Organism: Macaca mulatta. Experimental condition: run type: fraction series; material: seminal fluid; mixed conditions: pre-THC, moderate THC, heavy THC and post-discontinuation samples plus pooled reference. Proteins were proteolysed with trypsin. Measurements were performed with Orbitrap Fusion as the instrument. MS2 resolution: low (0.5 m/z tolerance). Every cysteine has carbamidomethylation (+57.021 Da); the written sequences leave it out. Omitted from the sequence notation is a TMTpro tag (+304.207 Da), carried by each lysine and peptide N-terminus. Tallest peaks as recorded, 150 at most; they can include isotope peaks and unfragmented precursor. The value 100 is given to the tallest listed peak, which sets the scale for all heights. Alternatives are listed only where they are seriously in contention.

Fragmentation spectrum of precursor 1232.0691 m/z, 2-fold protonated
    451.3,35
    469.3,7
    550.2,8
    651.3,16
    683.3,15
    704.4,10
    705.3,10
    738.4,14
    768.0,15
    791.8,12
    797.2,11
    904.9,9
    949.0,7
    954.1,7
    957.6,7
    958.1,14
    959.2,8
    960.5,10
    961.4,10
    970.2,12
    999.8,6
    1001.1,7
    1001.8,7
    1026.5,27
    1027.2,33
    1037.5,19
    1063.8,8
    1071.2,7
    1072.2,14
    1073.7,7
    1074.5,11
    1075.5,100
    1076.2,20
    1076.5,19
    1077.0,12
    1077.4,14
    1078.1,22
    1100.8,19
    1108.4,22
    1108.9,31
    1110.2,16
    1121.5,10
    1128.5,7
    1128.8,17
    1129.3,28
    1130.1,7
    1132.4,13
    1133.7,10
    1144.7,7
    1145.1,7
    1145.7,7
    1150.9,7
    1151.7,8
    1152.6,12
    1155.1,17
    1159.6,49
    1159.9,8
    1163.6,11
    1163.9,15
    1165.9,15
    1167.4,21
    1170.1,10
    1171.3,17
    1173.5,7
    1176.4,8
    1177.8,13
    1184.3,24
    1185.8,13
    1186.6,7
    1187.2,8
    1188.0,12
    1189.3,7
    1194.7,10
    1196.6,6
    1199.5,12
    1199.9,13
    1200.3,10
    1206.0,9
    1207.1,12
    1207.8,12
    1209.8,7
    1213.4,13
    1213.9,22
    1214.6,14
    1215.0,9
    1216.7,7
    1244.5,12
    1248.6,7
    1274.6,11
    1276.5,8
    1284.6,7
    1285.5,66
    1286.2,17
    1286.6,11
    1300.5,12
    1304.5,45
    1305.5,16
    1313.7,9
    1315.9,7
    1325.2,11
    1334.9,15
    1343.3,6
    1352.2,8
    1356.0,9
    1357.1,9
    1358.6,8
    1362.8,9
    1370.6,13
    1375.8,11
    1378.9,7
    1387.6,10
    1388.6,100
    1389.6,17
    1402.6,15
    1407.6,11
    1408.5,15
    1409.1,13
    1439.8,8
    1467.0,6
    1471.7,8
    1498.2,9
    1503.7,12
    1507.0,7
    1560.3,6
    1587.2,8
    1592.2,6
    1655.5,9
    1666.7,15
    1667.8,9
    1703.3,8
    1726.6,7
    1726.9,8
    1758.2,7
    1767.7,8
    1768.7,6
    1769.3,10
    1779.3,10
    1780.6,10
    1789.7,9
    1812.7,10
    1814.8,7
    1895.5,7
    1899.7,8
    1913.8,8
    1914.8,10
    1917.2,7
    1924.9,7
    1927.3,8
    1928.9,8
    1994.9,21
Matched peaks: 451.3 y1 +K, 550.2 y2 +V, 651.3 y3 +T, 738.4 y4 +S, 1159.6 y7 +CCT, 1274.6 y8 +D, 1388.6 y10 +GG, 1503.7 y11 +D, 1666.7 y12 +Y, 683.3 b3 +AFC, 797.2 b4 +N, 960.5 b5 +Y, 1075.5 b6 +D, 1132.4 b7 +G, 1304.5 b9 +GD, 1812.7 b13, 1913.8 b14 +T, 1370.6 y10-H2O, 1276.5 a9, 1305.5 b9 iso1, 1389.6 y10 iso1, 1667.8 y12 iso1, 1914.8 b14 iso1
Sequence: AFCNYDGGDCCTSTVK
ID confidence: 99%
PTMs: only the fixed ones; Elemental formula: C90[13C]14H161N23[15N]4O35S3; Calculated mass: 2462.1162 Da; Bond coverage: 11 of 15; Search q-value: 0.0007; Measured neutral mass: 2462.124 Da